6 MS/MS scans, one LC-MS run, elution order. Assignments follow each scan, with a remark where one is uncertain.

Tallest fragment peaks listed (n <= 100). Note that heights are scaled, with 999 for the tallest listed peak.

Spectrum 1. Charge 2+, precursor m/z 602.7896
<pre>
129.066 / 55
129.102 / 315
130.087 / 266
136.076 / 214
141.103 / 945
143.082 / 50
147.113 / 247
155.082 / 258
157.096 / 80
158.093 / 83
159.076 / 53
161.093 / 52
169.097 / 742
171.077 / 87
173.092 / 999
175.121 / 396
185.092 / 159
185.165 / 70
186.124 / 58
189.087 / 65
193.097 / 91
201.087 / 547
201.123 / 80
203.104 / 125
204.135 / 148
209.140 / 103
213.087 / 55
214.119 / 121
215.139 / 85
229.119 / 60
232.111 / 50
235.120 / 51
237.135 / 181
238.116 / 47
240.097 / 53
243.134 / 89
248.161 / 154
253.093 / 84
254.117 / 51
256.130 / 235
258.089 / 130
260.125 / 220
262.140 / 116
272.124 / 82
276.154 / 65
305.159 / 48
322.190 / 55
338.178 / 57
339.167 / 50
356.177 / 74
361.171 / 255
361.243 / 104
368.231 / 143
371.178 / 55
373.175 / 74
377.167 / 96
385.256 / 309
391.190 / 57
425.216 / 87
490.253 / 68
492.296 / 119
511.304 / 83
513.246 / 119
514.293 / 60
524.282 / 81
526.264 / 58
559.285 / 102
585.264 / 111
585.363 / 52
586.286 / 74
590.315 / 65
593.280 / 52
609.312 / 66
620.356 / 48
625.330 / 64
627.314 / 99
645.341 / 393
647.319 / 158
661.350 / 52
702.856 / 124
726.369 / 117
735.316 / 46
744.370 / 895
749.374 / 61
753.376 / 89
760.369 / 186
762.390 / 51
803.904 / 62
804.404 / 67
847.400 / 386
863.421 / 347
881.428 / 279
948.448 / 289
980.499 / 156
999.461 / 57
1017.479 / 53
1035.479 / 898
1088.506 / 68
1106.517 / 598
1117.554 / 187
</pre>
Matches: {"PASTSDMEPLR picked at isotope +1": "very high, 99%"}
Formula: C49H82N14O19S | Explained intensity: 36% | Backbone bonds with an ion: 8 of 10 | Residues the ladder does not order: M7-E8, P9-L10
Fragment matches:
175.121 y_1
385.256 y_3
645.341 y_5
760.369 y_6
847.400 y_7
948.448 y_8
1035.479 y_9
1106.517 y_10
169.097 b_2
256.130 b_3
158.093 y_1-17
368.231 y_3-17
1088.506 y_10-18
238.116 b_3-18
339.167 b_4-18
141.103 a_2
593.280 parent-18(2+)
260.125 internal-AST

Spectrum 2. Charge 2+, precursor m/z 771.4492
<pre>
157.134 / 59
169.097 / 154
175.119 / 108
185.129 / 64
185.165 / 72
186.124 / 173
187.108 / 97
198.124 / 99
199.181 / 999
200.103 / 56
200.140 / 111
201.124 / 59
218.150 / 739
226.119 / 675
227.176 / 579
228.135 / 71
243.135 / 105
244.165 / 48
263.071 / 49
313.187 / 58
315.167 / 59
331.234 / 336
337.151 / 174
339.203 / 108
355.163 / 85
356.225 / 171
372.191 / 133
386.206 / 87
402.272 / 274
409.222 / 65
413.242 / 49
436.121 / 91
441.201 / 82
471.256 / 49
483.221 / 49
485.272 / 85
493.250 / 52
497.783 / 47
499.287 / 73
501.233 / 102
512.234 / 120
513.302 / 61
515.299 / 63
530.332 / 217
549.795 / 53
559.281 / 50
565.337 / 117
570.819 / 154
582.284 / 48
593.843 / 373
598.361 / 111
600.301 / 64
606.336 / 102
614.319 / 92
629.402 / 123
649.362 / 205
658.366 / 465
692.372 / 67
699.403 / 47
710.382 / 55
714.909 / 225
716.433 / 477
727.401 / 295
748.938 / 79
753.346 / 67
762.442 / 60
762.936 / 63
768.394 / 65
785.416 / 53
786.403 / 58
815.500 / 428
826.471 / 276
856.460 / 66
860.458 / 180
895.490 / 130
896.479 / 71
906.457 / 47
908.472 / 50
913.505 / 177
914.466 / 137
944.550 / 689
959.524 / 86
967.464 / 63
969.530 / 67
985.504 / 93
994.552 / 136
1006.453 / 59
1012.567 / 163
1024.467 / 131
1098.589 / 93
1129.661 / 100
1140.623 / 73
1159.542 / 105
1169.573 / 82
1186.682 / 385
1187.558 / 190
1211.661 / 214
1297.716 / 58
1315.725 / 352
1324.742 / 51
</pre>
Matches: {"LLEGK[Carbamidomethyl]EVSVQALAK": "moderate, 75%"}
Fragment matches:
218.150 y_2
331.234 y_3
402.272 y_4
530.332 y_5
629.402 y_6
716.433 y_7
815.500 y_8
944.550 y_9
1129.661 y_10
565.337 y_10(2+)
1186.682 y_11
593.843 y_11(2+)
1315.725 y_12
658.366 y_12(2+)
714.909 y_13(2+)
227.176 b_2
413.242 b_4
598.361 b_5
727.401 b_6
826.471 b_7
913.505 b_8
1012.567 b_9
1140.623 b_10
570.819 b_10(2+)
1211.661 b_11
606.336 b_11(2+)
1324.742 b_12
200.140 y_2-18
201.124 y_2-17
513.302 y_5-17
699.403 y_7-17
1297.716 y_12-18
649.362 y_12-18(2+)
710.382 b_6-17
895.490 b_8-18
896.479 b_8-17
994.552 b_9-18
497.783 b_9-18(2+)
199.181 a_2
762.442 parent-18(2+)
762.936 parent-17(2+)
157.134 internal-AL-28
169.097 internal-VS-18
185.129 internal-AL
187.108 internal-VS
200.103 internal-QA
228.135 internal-VQ
243.135 internal-LE
313.187 internal-QAL
315.167 internal-K[Carbamidomethyl]E
372.191 internal-EGK[Carbamidomethyl]
386.206 internal-SVQA
471.256 internal-GK[Carbamidomethyl]EV
485.272 internal-LEGK[Carbamidomethyl]
501.233 internal-EGK[Carbamidomethyl]E

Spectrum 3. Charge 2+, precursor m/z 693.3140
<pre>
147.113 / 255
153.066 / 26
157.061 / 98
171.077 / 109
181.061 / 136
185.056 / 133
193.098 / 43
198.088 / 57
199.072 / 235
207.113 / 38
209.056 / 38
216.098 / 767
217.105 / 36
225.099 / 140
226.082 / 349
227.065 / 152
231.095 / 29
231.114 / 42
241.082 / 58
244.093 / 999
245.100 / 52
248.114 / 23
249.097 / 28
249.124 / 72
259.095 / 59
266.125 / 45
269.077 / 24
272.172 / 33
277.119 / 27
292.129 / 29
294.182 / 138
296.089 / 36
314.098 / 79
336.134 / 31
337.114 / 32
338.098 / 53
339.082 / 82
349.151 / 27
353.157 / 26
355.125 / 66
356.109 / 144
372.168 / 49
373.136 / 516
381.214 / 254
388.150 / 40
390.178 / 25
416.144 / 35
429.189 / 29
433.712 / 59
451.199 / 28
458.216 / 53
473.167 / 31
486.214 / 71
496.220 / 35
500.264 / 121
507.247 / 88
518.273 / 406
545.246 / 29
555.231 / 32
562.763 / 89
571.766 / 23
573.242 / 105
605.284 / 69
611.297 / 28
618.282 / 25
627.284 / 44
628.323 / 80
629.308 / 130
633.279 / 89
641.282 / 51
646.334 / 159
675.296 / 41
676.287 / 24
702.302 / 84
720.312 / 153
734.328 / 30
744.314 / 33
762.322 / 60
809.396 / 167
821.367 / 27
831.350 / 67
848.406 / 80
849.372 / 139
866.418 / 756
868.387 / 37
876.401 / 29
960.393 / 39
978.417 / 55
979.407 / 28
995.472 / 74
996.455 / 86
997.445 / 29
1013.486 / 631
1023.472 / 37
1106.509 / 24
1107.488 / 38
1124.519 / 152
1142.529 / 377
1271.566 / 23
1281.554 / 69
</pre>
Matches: {"NEEFGYQHSFK": "high, 90%"}
Formula: C63H84N16O20 | Error: +6.3 ppm | Explained intensity: 71% | Backbone bonds with an ion: 10 of 10 | Peptide ends: one end was not made by the enzyme | Residues the ladder does not order: none
Fragment matches:
147.113 y_1
294.182 y_2
381.214 y_3
518.273 y_4
646.334 y_5
809.396 y_6
866.418 y_7
433.712 y_7(2+)
1013.486 y_8
507.247 y_8(2+)
1142.529 y_9
571.766 y_9(2+)
1271.566 y_10
244.093 b_2
373.136 b_3
500.264 y_4-18
628.323 y_5-18
629.308 y_5-17
848.406 y_7-18
995.472 y_8-18
996.455 y_8-17
1124.519 y_9-18
562.763 y_9-18(2+)
627.284 y_10-18(2+)
226.082 b_2-18
227.065 b_2-17
355.125 b_3-18
356.109 b_3-17
216.098 a_2
225.099 internal-HS
241.082 internal-EE-18
249.124 internal-EF-28
259.095 internal-EE
266.125 internal-QH
277.119 internal-EF
292.129 internal-YQ
349.151 internal-GYQ
353.157 internal-QHS
372.168 internal-HSF
429.189 internal-YQH
486.214 internal-GYQH
496.220 internal-FGYQ

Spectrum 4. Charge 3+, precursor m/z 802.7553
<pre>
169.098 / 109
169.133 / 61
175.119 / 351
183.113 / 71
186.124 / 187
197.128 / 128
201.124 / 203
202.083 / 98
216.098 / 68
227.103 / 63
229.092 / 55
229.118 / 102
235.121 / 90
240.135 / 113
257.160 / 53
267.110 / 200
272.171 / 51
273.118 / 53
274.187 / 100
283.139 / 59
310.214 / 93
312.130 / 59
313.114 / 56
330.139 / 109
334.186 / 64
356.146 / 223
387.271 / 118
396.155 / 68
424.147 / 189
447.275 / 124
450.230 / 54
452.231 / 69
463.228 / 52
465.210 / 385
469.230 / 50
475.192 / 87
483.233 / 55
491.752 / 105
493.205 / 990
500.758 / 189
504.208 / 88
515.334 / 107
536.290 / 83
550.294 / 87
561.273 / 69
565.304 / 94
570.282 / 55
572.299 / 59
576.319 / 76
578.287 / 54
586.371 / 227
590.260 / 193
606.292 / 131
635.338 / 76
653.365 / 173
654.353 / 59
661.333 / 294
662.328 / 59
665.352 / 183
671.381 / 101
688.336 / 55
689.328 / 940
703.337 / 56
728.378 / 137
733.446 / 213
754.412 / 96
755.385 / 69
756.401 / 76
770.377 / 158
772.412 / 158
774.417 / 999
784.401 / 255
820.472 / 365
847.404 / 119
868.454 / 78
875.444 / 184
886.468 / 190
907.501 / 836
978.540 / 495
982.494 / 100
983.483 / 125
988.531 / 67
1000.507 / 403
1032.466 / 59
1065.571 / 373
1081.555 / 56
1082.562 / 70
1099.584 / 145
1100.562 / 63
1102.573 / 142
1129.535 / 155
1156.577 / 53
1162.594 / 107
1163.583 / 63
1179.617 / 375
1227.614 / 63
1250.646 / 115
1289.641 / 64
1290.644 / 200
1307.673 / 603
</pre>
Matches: {"EVAK[Carbamidomethyl]SVTNNVGANSASSFAQLVR": "moderate, 70%"}
Fragment matches:
175.119 y_1
274.187 y_2
387.271 y_3
515.334 y_4
586.371 y_5
733.446 y_6
820.472 y_7
907.501 y_8
978.540 y_9
1065.571 y_10
1179.617 y_11
1250.646 y_12
1307.673 y_13
868.454 y_17(2+)
229.118 b_2
572.299 b_5
671.381 b_6
772.412 b_7
886.468 b_8
1000.507 b_9
500.758 b_9(2+)
1099.584 b_10
550.294 b_10(2+)
1156.577 b_11
1227.614 b_12
257.160 y_2-17
1162.594 y_11-17
1289.641 y_13-18
1290.644 y_13-17
653.365 b_6-18
654.353 b_6-17
754.412 b_7-18
755.385 b_7-17
982.494 b_9-18
983.483 b_9-17
491.752 b_9-18(2+)
1081.555 b_10-18
1082.562 b_10-17
570.282 b_11-17(2+)
662.328 b_13-18(2+)
201.124 a_2
202.083 internal-NS
216.098 internal-TN
229.092 internal-NN
273.118 internal-ANS
312.130 internal-TNN-18
330.139 internal-TNN

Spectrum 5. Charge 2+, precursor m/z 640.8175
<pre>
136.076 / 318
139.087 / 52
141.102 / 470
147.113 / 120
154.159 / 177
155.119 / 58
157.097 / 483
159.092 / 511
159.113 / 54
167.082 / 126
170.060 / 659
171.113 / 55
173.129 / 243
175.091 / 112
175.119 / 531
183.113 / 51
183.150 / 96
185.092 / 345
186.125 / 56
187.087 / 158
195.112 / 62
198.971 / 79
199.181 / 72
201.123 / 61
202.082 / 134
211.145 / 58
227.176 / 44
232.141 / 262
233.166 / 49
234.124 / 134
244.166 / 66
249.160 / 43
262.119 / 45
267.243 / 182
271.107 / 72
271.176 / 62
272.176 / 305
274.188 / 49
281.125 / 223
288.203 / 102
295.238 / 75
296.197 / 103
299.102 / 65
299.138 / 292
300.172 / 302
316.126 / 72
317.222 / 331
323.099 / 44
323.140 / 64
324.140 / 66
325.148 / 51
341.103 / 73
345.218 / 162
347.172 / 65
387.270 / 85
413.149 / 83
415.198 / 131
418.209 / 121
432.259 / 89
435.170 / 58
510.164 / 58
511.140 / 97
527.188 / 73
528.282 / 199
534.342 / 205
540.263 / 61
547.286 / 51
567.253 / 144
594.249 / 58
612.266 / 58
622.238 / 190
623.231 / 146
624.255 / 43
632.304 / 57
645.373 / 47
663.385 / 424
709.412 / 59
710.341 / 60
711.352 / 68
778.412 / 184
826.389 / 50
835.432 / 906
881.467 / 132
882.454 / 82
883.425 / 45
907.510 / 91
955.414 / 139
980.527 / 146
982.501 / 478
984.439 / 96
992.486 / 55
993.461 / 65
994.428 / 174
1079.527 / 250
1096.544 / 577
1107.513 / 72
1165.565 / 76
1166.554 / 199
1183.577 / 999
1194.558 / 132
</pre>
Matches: {"PSNFGDEFVLR": "very high, 99%"}
Formula: C58H85N15O18 | Error: +0.6 ppm | Explained intensity: 43% | Backbone bonds with an ion: 10 of 10 | Residues the ladder does not order: none
Fragment matches:
175.119 y_1
288.203 y_2
387.270 y_3
534.342 y_4
663.385 y_5
778.412 y_6
835.432 y_7
982.501 y_8
1096.544 y_9
1183.577 y_10
185.092 b_2
299.138 b_3
271.176 y_2-17
645.373 y_5-18
1079.527 y_9-17
540.263 y_9-17(2+)
1165.565 y_10-18
1166.554 y_10-17
167.082 b_2-18
281.125 b_3-18
157.097 a_2
632.304 parent-17(2+)
202.082 internal-SN
234.124 internal-NF-28
262.119 internal-NF

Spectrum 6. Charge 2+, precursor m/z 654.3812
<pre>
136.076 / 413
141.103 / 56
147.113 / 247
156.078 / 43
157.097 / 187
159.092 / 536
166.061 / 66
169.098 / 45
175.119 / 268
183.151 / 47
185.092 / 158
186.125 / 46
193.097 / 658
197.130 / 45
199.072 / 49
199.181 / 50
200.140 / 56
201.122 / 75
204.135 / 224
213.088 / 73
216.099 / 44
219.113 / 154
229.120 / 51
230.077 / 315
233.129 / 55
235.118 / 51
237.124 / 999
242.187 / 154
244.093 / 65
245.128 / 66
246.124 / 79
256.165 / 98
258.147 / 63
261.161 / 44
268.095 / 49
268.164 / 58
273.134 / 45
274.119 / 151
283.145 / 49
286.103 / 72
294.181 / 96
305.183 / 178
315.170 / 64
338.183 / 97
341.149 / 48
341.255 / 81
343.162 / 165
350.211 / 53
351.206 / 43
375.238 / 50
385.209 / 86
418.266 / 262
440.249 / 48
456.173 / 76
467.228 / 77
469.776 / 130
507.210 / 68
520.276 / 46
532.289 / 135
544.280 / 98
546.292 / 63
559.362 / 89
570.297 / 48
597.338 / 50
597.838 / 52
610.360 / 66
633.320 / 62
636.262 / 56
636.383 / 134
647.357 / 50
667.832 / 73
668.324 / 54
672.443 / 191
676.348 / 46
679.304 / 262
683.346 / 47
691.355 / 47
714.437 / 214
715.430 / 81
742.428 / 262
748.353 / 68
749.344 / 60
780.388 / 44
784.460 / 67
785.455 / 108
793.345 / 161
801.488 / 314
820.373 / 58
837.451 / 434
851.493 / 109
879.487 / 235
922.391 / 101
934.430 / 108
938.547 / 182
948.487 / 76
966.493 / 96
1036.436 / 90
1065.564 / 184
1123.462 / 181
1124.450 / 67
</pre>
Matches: {"IKVEPGLFEFK picked at isotope +1": "moderate, 75%"}
Fragment matches:
147.113 y_1
294.181 y_2
570.297 y_4
837.451 y_7
966.493 y_8
1065.564 y_9
597.338 y_10(2+)
242.187 b_2
341.255 b_3
948.487 y_8-18
597.838 y_10(2+) M+1

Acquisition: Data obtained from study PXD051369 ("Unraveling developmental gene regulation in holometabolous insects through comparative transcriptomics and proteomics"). The sample comes from Bombyx mori. Experimental condition: material: whole animal; time: egg, freshly laid (white); stage: egg. The peptides come from proteins digested with trypsin. The fragmentation method was HCD, and the measurements were made on Orbitrap Exploris 480.